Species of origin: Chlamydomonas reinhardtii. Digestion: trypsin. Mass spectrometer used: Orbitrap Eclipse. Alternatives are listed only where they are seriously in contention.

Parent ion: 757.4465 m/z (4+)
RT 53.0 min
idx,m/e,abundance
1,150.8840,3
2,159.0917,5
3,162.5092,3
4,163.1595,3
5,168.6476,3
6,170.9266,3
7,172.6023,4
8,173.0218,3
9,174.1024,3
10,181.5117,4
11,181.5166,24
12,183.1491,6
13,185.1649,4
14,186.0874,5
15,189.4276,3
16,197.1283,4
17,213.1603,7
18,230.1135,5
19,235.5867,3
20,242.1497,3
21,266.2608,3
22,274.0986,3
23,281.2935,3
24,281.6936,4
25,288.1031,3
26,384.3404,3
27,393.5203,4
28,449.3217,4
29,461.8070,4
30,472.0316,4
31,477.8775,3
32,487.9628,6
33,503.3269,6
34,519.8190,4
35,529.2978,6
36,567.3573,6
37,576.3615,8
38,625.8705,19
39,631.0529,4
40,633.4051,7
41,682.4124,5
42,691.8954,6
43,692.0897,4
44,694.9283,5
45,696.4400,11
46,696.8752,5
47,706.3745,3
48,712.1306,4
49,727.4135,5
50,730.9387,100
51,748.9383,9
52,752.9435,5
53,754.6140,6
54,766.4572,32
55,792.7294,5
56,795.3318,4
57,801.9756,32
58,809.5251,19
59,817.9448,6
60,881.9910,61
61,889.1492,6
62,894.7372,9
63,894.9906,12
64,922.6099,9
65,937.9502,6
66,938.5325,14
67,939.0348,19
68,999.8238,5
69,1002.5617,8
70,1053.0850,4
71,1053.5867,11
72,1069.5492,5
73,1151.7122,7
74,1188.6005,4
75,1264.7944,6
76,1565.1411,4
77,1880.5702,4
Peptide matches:
1. KLAGAALALLTQLC[+57.0215]AAPLPASRPGAVVAGLR (90%)
Theoretical neutral mass: 3025.7587 Da
Precursor error: -0.6 ppm
Matched intensity: 58%
Protein match: tRNA/rRNA methyltransferase SpoU type domain-containing protein (CHLRE_01g027350v5, A0A2K3E6I5)
Protein positions: 1008-1038
Species: Chlamydomonas reinhardtii
Residues whose order the peaks leave open: K1-A8, P19-R31
Peak identities: 730.9387 y15++ | 881.9910 y18++ | 766.4572 y16++ | 801.9756 y17++ | 625.8705 y13++ | 939.0348 y19++ isotope | 809.5251 b9+ | 938.5325 y19++ | 696.4400 b8+ | 922.6099 b10+ | 576.3615 b12++ | 1002.5617 y20++ | 1151.7122 b12+ | 567.3573 b12-H2O++ | 1264.7944 b13+ | 503.3269 b11-H2O++ | 230.1135 internal TQ | 682.4124 y14++ | 752.9435 prec-H2O++++ | 1053.0850 y21++ | 461.8070 b10++ | 242.1497 internal QL